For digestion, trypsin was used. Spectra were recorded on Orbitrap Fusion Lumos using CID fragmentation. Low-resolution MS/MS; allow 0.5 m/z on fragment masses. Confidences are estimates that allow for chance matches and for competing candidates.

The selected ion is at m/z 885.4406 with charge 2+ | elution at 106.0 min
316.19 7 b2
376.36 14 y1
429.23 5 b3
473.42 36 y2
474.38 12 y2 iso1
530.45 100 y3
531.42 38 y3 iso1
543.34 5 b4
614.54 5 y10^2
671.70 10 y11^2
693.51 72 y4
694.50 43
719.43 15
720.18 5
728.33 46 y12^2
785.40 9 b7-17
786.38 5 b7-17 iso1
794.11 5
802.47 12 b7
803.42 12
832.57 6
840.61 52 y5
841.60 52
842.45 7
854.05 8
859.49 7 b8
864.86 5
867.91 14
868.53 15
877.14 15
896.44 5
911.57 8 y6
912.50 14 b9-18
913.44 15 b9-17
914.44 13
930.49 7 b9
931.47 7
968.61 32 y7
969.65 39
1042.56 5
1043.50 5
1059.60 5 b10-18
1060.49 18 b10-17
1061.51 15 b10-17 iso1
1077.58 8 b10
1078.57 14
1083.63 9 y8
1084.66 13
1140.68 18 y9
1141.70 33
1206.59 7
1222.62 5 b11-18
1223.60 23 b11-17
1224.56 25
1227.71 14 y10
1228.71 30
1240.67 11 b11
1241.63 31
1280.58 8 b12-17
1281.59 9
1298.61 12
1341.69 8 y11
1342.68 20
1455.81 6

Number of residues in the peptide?
It contains 14 residues.

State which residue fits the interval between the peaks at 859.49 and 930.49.
The gap is 71.00, which matches alanine (A), residue mass 71.04.

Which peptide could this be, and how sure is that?
WELNSGDGAFYGPK[TMT6plex]
Reliability: almost certain